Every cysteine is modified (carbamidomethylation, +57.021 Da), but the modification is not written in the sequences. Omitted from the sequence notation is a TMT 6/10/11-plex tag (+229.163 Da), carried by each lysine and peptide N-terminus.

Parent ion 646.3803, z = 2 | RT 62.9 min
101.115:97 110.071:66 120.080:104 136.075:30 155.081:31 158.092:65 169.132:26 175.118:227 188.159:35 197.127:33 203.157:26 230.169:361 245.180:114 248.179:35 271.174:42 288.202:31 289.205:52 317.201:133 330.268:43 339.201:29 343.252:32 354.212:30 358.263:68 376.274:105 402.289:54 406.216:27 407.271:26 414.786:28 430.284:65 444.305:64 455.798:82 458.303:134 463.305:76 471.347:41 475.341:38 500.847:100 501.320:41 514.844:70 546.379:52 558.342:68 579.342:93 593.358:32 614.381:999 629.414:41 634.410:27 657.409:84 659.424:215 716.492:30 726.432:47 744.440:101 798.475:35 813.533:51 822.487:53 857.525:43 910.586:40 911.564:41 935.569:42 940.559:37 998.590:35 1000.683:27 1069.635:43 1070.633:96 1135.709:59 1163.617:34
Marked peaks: 158.092: y1-NH3+; 175.118: y1+; 230.169: intact tag; 271.174: y2-NH3+; 288.202: y2+; 289.205: a1+; 317.201: b1+; 402.289: a2+; 430.284: b2+; 501.320: b3+; 558.342: b4+; 614.381: p-CH4SO++; 629.414: a5+; 657.409: b5+; 726.432: b6-H2O+; 744.440: b6+; 798.475: y8-CH4SO+; 857.525: b7+; 911.564: y9-CH4SO+; 940.559: b8-CH4SO+
Top candidate: SLAGVSLM[Oxidation]LR
Estimated probability: 99%
Other candidates: none
Molecular formula: C53[13C]4H103N14[15N]O16S; Calculated monoisotopic mass: 1290.7532 Da; Precursor error: -5.6 ppm; Share of listed intensity explained: 50%; Bond coverage: 9 of 9; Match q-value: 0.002; Protein: Bromodomain PHD finger transcription factor (Bptf, A2A654); Position in protein: 1903-1912; Residues the ladder does not order: none

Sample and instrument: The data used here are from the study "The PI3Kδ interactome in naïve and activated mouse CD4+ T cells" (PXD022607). The sample originates from Mus musculus. The enzyme used for digestion was trypsin. MS instrument: Q Exactive Plus | fragmentation: HCD.